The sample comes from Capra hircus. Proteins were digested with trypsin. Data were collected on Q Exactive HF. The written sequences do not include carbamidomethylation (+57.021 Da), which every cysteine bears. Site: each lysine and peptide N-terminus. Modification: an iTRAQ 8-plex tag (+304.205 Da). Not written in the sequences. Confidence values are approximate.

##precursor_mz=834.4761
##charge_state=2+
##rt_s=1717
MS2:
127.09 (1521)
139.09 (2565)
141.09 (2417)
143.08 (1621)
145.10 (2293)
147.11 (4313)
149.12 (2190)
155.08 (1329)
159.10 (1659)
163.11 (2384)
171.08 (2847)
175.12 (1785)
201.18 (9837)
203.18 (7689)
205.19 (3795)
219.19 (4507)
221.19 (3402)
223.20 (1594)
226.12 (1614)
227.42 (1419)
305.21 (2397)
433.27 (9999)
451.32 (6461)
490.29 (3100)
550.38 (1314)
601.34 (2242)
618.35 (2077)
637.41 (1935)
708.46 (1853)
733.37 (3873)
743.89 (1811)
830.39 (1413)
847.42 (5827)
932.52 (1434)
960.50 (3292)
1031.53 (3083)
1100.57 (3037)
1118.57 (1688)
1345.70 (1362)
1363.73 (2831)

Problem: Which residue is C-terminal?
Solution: Lysine [K].

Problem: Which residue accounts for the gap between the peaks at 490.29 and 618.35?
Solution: A difference of 128.06 is observed; it matches glutamine (Q), residue mass 128.06.

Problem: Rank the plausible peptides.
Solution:
#1 QGQDNLASVK, confident, 99%

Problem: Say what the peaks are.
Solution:
305.21 → tag ion
433.27 → b(1)
451.32 → y(1)
490.29 → b(2)
550.38 → y(2)
618.35 → b(3)
637.41 → y(3)
708.46 → y(4)
733.37 → b(4)
830.39 → b(5)-NH3
847.42 → b(5)
960.50 → b(6)
1031.53 → b(7)
1100.57 → b(8)-H2O
1118.57 → b(8)

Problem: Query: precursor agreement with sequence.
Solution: The error is -5.2 ppm relative to the theoretical m/z of 834.4805.

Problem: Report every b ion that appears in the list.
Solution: b1, b2, b3, b4, b5, b6, b7 and b8.